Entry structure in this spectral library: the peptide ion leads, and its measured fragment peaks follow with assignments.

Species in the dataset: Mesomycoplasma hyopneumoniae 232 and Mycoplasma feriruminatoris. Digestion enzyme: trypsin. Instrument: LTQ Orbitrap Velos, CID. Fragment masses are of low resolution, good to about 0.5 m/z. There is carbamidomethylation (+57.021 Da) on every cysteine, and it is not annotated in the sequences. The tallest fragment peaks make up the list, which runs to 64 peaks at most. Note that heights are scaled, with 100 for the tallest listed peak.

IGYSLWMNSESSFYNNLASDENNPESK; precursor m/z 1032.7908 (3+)
460.2 31 y4
534.4 11 b5
574.2 10 y5
575.4 9
688.3 16 y6
702.3 20 b6-H2O
720.5 16 b6
798.1 16 y14^2
817.4 19 y7
852.5 12
871.5 15 y15^2
914.9 10 y16^2
915.6 10
920.3 11
929.7 20
932.4 44 y8
933.5 9 y8+i
939.0 21
947.7 32 b16^2
948.6 18
949.7 12
958.7 17 y17^2
965.3 11
986.6 25
989.7 10
995.6 31
1000.7 10
1001.6 24
1002.5 33 y9-NH3
1004.1 54 b17^2
1039.8 21 b18^2
1040.5 10
1072.4 20
1073.5 18
1090.5 100 y10
1091.5 34 y10+i
1123.9 16
1162.9 10
1180.3 15
1181.3 36
1182.4 22
1189.4 23
1203.6 22 y11
1262.3 11 b22^2
1268.7 21 b11
1273.4 13
1282.3 33 y22^2
1287.5 9
1288.6 9
1310.5 21
1311.4 12
1319.3 79 b23^2
1320.2 17
1337.6 15 b12-H2O
1355.7 15 b12
1414.2 9
1431.7 16 y13
1466.7 11 b26-H2O^2
1475.9 12 b26^2
1484.8 18
1502.8 26 b13
1503.7 13 b13+i
1665.9 9 b14
1666.9 13
Conf.: 0.99

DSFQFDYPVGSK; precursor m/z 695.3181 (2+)
276.1 11
291.1 9 y3
332.1 17 b3-H2O
350.1 4 b3
404.1 8
460.2 5 b4-H2O
469.2 4 y5-H2O
478.2 13 b4
486.3 5
487.3 46 y5
488.2 6 y5+i
508.4 4
511.8 15 y9-H2O^2
517.3 8
520.6 6
558.3 8
559.3 4
562.4 4
573.4 4
576.8 4
580.4 4
581.5 4
585.7 14
586.4 4
590.3 4
594.4 34 y10^2
597.3 5 a5
607.3 7 b5-H2O
608.2 7
619.3 7
625.2 21 b5
626.1 5 b5+i
630.4 8
632.4 4 y6-H2O
650.4 43 y6
651.4 8 y6+i
655.5 3
659.5 7
664.3 5
705.5 6
722.4 3
740.4 8 b6
761.4 14
765.4 62 y7
766.4 15 y7+i
771.4 5
792.3 7
793.4 6
863.5 5
864.4 13
874.5 15
885.3 7 b7-H2O
886.5 5
903.3 22 b7
904.4 8 b7+i
912.4 100 y8
913.5 31 y8+i
955.7 6
963.5 4
987.6 6
1023.6 6
1040.5 22 y9
1041.5 9 y9+i
1099.5 8 b9
Conf.: 0.99

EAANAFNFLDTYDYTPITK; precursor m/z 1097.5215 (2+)
369.1 3 b4-NH3
439.2 11 b5-H2O
440.3 5
458.3 27 y4
541.3 6
559.3 16 y5
586.3 3 b6-H2O
656.4 3 y11-H2O^2
684.3 5
701.2 5 b7-NH3
704.5 4 y6-H2O
718.4 3 b7
722.4 10 y6
830.4 5
831.4 5
837.5 24 y7
847.4 25 b8-H2O
848.4 10
865.4 6 b8
944.4 6
960.5 4 b9-H2O
961.5 8 b9-NH3
964.4 3
969.6 7
978.5 8 b9
1000.6 32 y8
1052.7 3
1066.1 4
1101.5 9 y9
1176.5 7 b11-H2O
1177.6 3
1194.7 4 b11
1198.6 8 y10-H2O
1216.6 100 y10
1217.6 9 y10+i
1282.2 3
1311.8 9 y11-H2O
1322.7 4
1323.7 3
1329.7 75 y11
1330.8 6 y11+i
1339.8 7 b12-H2O
1357.6 9 b12
1454.0 7
1472.7 10 b13
1476.8 39 y12
1477.7 5 y12+i
1572.9 4 y13-H2O
1574.0 4 y13-H2O+i
1590.9 47 y13
1591.8 6 y13+i
1617.8 8 b14-H2O
1635.8 16 b14
1700.8 4
1701.9 4
1718.9 15 b15-H2O
1719.8 11
1720.9 5
1736.9 21 b15
1738.0 39 y14
1739.1 4 y14+i
1809.0 11 y15
1810.0 4 y15+i
1947.1 5 b17
Conf.: 0.99

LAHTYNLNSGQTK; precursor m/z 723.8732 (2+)
239.1 3
248.1 2 y2
304.1 4 b3-H2O
322.1 6 b3
405.3 2
423.3 4 b4
433.2 2 y4
520.3 5 y5
558.4 2 a5
568.3 4 b5-H2O
586.3 4 b5
600.6 2
610.0 2
614.1 15
614.9 3
623.0 100 y11-H2O^2
623.8 4
625.0 2
629.2 2
631.9 64 y11^2
633.0 3
634.3 9 y6
635.3 3 y6+i
637.2 2
643.1 2
649.8 3
650.8 2
658.6 10 y12-H2O^2
659.5 3
660.3 2
663.9 2
667.5 7 y12^2
672.5 4
679.4 2
681.7 3
682.3 4 b6-H2O
683.5 3
684.4 3
688.5 4
689.4 3
692.6 3
693.4 2
696.5 2
697.5 8
747.4 6 y7
748.4 2 y7+i
795.4 2 b7-H2O
813.4 4 b7
814.5 2 b7+i
844.4 2 y8-NH3
861.4 17 y8
862.4 6 y8+i
927.5 3 b8
1007.5 2
1024.5 25 y9
1025.5 9 y9+i
1107.5 3 y10-H2O
1108.5 3 y10-NH3
1125.5 25 y10
1126.5 10 y10+i
1135.6 2
1136.6 2
1199.6 3 b11
1200.6 2 b11+i
Conf.: 0.99

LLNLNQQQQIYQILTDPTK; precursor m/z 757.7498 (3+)
292.1 8
341.3 9 b3
345.2 16 y3
454.4 6 b4
460.2 29 y4
517.4 8
532.3 7
541.1 26 b9^2
561.3 48 y5
562.4 8 y5+i
583.5 12
588.7 6
597.5 29 b10^2
670.3 8
674.4 53 y6
675.4 19 y6+i
679.1 19 b11^2
692.6 8
696.3 6 b6
697.6 6
713.6 10
714.4 7
724.7 7 y12^2
726.1 7
731.5 6
779.6 9 y13-H2O^2
787.5 35 y7
788.5 12
790.9 12
799.7 100 b13^2
800.5 16
802.5 12
807.4 8 b7-NH3
824.5 7 b7
837.6 8
842.6 6
856.3 47 b14^2
857.2 10
884.5 7
897.4 9
898.0 6
898.7 10
906.8 91 b15^2
907.5 13
909.9 10 y15^2
915.6 24 y8
916.6 13 y8+i
952.7 6 b8
955.7 8
964.3 26 b16^2
965.1 6
1012.5 8 b17^2
1056.6 13
1063.1 15 b18^2
1063.8 20
1078.6 29 y9
1079.7 16
1080.6 18 b9
1081.7 9 b9+i
1100.7 6
1176.6 12
1193.7 20 b10
1194.8 12 b10+i
1297.8 9
Conf.: 0.99